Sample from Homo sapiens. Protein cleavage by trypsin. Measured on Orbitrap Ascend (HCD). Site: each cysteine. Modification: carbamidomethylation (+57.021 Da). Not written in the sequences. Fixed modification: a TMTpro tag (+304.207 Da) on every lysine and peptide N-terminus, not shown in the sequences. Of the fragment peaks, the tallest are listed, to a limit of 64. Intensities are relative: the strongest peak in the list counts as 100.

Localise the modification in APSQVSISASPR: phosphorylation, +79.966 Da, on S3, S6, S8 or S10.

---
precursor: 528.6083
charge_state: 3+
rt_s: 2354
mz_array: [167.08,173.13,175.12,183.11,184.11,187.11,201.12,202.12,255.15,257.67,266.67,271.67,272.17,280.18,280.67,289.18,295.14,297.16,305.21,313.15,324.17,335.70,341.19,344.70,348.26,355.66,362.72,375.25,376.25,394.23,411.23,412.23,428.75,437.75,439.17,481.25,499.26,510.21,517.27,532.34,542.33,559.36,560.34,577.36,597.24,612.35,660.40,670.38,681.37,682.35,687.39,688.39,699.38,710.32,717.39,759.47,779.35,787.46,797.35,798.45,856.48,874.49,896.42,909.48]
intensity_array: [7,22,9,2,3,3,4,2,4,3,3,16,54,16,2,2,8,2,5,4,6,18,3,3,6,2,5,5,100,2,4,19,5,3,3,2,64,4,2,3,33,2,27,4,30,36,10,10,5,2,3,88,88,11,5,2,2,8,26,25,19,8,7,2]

The position is S10, as in APSQVSISAS[Phospho]PR. The ion evidence from y3 at 439.17 and y4 at 510.21 matches a modified S10 and not a modification on S8. Take y5 at 597.24, y6 at 710.32 and b6 at 874.49: this evidence fits S10 and not S6. When tested against b3 at 560.34, y5 at 597.24 and b4 at 688.39, the placement at S10 holds and the placement at S3 does not.

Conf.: 99%
Peak identities:
y1 175.12
y2 272.17
y3 439.17
y4 510.21
y5 597.24
y6 710.32
y6(2+) 355.66
y7 797.35
y8 896.42
b1 376.25
b3 560.34
b4 688.39
b5 787.46
b6 874.49
y2-NH3 255.15
y3-H3PO4 341.19
y4-H3PO4 412.23
y5-H3PO4 499.26
y6-H3PO4 612.35
y7-H3PO4 699.38
y7-H2O 779.35
y8-H3PO4 798.45
b3-H2O 542.33
b4-H2O 670.38
b6-H2O 856.48
a1 348.26
a3 532.34
a4 660.40
a5 759.47
int. SI-CO 173.13
int. SI-H2O 183.11
int. VS 187.11
int. SI 201.12
int. PSQ-H2O 295.14
int. PSQ 313.15
cleaved tag 305.21